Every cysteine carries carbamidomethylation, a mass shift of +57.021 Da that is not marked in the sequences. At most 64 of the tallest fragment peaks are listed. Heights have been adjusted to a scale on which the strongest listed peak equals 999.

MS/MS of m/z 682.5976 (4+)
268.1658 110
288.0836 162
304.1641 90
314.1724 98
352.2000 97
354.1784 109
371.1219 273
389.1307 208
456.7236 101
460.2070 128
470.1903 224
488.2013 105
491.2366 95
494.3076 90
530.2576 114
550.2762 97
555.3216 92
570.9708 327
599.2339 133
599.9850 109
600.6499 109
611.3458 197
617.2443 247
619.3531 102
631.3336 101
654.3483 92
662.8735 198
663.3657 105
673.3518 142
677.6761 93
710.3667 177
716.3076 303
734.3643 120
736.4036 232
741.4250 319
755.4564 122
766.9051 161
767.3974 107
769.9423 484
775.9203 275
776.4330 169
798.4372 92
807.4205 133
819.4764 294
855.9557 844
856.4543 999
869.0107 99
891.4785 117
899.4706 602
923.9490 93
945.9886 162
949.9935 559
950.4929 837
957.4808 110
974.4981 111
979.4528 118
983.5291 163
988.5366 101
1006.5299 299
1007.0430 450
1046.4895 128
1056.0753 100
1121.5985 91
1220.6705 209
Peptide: N(+0.98)GDTVEVLTSPQQHPSKDWLTFVK
Posterior probability: 0.85
Lower-ranked matches: none
Mods: deamidation on N1
Formula: C122H187N31O40
Calculated mass: 2726.3552 Da
Explained intensity: 54%
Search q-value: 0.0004
Residues whose order the peaks leave open: N1-D3, Q12-H14, P15-K24
Labelled peaks: 288.0836 is b3, 354.1784 is internal PQQ, 371.1219 is b4-H2O, 389.1307 is b4, 460.2070 is a5, 470.1903 is b5-H2O, 488.2013 is b5, 491.2366 is internal PQQH, 570.9708 is y14³⁺, 599.2339 is b6-H2O, 599.9850 is y15³⁺, 617.2443 is b6, 716.3076 is b7, 776.4330 is y6-NH3, 807.4205 is y13²⁺, 855.9557 is y14²⁺, 856.4543 is y14²⁺ M+1, 899.4706 is y15²⁺, 949.9935 is y16²⁺, 950.4929 is y16²⁺ M+1, 1006.5299 is y17²⁺, 1056.0753 is y18²⁺, 1220.6705 is y10

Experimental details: The sample was sourced from Myxococcus xanthus DK 1622. Conditions of this sample: strain: DK1622 background; material: cells. Proteins were cut into peptides with trypsin. Acquisition details: instrument Orbitrap Exploris 480, fragmentation HCD.